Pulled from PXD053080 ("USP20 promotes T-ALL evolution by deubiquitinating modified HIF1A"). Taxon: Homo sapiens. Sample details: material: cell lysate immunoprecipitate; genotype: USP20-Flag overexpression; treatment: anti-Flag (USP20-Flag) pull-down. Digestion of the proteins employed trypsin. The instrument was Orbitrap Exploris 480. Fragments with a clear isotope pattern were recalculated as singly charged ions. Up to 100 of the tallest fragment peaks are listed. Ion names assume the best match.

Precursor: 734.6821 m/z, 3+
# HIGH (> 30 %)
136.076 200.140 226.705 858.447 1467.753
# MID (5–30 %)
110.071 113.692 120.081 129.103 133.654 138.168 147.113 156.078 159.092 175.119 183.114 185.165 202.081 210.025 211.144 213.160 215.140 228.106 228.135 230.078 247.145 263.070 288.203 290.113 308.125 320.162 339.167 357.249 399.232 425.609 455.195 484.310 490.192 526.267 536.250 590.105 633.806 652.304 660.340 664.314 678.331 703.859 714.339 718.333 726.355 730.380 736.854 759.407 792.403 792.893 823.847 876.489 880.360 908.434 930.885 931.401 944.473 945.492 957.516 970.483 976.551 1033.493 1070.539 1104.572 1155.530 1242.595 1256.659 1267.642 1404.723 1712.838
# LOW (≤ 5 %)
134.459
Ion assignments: y1 +K (147.113), y3 +PI (357.249), y7 (876.489), y9 +EV (1104.572), y10 +Y (1267.642), y13^2+ +SQT (792.403), y14 +E (1712.838), y16^2+ +NL (970.483), b2 +M(+15.99)D (263.070), b4 +NL (490.192), y1-H2O (129.103), imm F (120.081), imm Y (136.076)
Match: M(+15.99)DNLESQTYEVFEKDPIK
Match confidence: 0.75
Next best: n/a
Measured neutral mass: 2201.024 Da